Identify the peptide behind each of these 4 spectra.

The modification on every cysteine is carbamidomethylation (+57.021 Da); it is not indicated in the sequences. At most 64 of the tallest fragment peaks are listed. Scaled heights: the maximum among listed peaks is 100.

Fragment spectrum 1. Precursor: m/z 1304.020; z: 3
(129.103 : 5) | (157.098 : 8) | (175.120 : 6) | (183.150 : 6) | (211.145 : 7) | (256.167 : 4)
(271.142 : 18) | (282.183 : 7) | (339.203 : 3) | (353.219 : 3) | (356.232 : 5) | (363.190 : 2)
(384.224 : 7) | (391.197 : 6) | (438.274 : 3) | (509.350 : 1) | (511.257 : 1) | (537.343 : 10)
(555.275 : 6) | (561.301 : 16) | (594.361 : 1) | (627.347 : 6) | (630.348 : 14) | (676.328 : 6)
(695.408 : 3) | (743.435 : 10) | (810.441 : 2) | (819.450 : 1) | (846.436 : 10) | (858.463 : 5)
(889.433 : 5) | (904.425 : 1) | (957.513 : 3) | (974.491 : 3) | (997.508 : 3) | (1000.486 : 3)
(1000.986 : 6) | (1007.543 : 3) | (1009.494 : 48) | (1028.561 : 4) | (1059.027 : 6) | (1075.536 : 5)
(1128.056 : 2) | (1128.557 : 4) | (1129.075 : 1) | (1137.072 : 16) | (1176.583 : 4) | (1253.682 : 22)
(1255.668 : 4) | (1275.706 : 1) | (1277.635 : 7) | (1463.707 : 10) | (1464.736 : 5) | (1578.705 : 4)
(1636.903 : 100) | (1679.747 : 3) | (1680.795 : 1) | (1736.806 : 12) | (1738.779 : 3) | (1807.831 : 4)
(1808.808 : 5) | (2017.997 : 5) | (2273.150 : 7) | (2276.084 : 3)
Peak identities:
175.120 y1
256.167 internal VVG
282.183 internal PLA
339.203 internal PLAG
353.219 internal GVVP
391.197 y3
561.301 y5
676.328 y6
846.436 y8
904.425 y18 2+
974.491 y9
1000.486 y20-H2O 2+
1000.986 y20-NH3 2+
1009.494 y20 2+
1059.027 y21 2+
1075.536 y10
1128.056 y23-H2O 2+
1128.557 y23-NH3 2+
1137.072 y23 2+
1176.583 y11
1277.635 y12
1463.707 y14
1578.705 y15
1679.747 y16
1736.806 y17
1807.831 y18
2017.997 y20
2273.150 y23
Potential peptides:
1. [+43.0058]-TIQDKGIVVGIKVDKGVVPLAGTDGETTTQGLDGLSER (probable, 90%)
Source protein: Fructose-bisphosphate aldolase C (ALDOC, P09972)
Position in protein: 97-134

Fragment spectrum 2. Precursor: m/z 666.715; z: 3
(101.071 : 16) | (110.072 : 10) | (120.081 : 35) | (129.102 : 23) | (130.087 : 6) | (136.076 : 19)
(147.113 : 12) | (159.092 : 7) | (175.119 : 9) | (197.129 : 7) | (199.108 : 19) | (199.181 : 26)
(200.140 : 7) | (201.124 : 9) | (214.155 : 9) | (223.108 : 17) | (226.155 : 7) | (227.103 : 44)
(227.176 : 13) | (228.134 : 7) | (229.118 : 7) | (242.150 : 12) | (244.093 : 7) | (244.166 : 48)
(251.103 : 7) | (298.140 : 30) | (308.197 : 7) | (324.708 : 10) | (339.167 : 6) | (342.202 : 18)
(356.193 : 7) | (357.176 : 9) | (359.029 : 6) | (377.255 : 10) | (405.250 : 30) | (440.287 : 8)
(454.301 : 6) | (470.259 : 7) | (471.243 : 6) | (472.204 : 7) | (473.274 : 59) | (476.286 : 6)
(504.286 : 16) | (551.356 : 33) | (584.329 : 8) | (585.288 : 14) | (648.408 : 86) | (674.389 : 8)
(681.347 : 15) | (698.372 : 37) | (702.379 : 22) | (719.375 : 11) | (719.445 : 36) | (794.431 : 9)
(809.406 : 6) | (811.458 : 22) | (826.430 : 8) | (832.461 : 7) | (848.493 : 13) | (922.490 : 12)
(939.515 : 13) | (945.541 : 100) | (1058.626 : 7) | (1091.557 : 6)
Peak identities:
101.071 immonium Q
129.102 y1-H2O
130.087 y1-NH3
147.113 y1
199.108 internal PE-CO
199.181 a2
200.140 internal NI-CO
201.124 internal LD-CO
214.155 internal IQ-CO
226.155 y2-H2O
227.103 internal PE
227.176 b2
228.134 internal NI
229.118 internal LD
242.150 internal IQ
244.093 internal EN
244.166 y2
298.140 internal PEA
308.197 internal PPI
324.708 y6 2+
339.167 internal LEN-H2O
342.202 b3
356.193 internal NIQ
357.176 internal LEN
405.250 internal PPPI
454.301 y4
470.259 internal LENI
471.243 internal LDLE
472.204 internal DLEN
473.274 y9 2+
551.356 y5
584.329 b5
648.408 y6
681.347 b6-NH3
698.372 b6
719.445 y7
794.431 b7-NH3
811.458 b7
848.493 y8
922.490 b8-NH3
939.515 b8
945.541 y9
1058.626 y10
Potential peptides:
1. LLDLENIQIPEAPPPIPK selected as M+1 (probable, 90%)
Source protein: Engulfment and cell motility protein 2 (ELMO2, Q96JJ3)
Position in protein: 691-708

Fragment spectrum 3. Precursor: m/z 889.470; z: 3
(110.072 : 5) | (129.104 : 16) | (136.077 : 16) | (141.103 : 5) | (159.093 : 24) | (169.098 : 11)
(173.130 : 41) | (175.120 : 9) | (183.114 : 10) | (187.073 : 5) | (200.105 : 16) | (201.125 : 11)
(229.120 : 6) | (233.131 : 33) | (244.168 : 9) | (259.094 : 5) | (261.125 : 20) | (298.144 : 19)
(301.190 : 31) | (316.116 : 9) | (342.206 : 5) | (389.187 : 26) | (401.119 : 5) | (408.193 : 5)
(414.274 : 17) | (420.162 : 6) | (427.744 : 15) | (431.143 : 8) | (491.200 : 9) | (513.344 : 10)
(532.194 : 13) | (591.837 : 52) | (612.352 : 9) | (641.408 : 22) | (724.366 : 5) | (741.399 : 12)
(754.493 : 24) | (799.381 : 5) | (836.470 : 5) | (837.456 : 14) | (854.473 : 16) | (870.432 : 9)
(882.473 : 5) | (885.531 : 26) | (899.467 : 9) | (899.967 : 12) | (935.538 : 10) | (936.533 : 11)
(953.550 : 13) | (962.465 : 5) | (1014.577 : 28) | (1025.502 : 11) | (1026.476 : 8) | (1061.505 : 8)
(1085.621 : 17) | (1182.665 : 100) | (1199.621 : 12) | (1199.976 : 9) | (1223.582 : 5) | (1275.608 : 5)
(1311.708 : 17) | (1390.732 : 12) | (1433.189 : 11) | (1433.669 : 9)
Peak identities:
129.104 y1-H2O
141.103 internal PA-CO
169.098 internal PA
173.130 internal VT-CO
183.114 internal VT-H2O
187.073 internal GE
200.105 internal AQ
201.125 internal VT
229.120 internal VE
244.168 y2
259.094 internal EE
298.144 internal EPA
301.190 y3
316.116 internal GEE
342.206 internal VEI
414.274 y4
427.744 b8 2+
431.143 internal DGEE
513.344 y5
591.837 y11 2+
612.352 b6
641.408 y6
724.366 b7-NH3
741.399 b7
754.493 y7
836.470 b8-H2O
837.456 b8-NH3
854.473 b8
885.531 y8
935.538 b9-H2O
936.533 b9-NH3
953.550 b9
1014.577 y9
1085.621 y10
1182.665 y11
1311.708 y12
Potential peptides:
1. QGKAQVEIVTDGEEPAEMIQVLGPK (secure, 99%)
Source protein: Macrophage-capping protein (CAPG, P40121)
Position in protein: 203-227

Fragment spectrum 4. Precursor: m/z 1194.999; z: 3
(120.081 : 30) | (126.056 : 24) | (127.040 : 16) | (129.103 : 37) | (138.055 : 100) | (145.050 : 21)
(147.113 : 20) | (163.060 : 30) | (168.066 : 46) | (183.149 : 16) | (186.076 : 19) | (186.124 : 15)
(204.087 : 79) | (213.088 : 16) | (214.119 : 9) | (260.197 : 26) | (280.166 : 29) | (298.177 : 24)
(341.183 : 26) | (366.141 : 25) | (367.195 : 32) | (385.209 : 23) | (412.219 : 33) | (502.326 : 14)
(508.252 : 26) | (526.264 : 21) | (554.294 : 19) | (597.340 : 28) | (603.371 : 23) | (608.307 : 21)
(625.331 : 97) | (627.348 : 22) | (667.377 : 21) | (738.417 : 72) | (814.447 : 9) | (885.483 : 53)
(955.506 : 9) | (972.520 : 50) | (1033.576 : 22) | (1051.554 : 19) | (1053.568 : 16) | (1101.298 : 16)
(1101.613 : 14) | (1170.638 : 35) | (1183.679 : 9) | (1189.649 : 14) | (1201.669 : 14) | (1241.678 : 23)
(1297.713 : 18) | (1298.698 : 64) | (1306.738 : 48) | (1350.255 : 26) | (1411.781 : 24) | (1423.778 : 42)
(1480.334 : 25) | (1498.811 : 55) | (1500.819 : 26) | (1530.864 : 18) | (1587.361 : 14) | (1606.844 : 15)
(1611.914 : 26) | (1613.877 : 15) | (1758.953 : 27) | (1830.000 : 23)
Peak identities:
120.081 immonium F
129.103 y1-H2O
147.113 y1
260.197 y2
280.166 internal SPL-H2O
298.177 internal SPL
341.183 internal PDK
385.209 internal SPLS
412.219 b4
502.326 y4
508.252 b5-H2O
526.264 b5
554.294 internal PDKNV
597.340 a6
603.371 y5
608.307 b6-NH3
625.331 b6
667.377 internal PDKNVI
738.417 b7
885.483 b8
972.520 b9
1051.554 b10-H2O
1297.713 y12
Potential peptides:
1. APDKNVIFSPLSISTALAFLSLGAHNTTLTEILK (probable, 90%)
Source protein: Alpha-1-antichymotrypsin (SERPINA3, P01011)
Position in protein: 68-101

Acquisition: The sample was obtained from Homo sapiens. Enzyme used for proteolysis: trypsin. Fragmentation was carried out by HCD.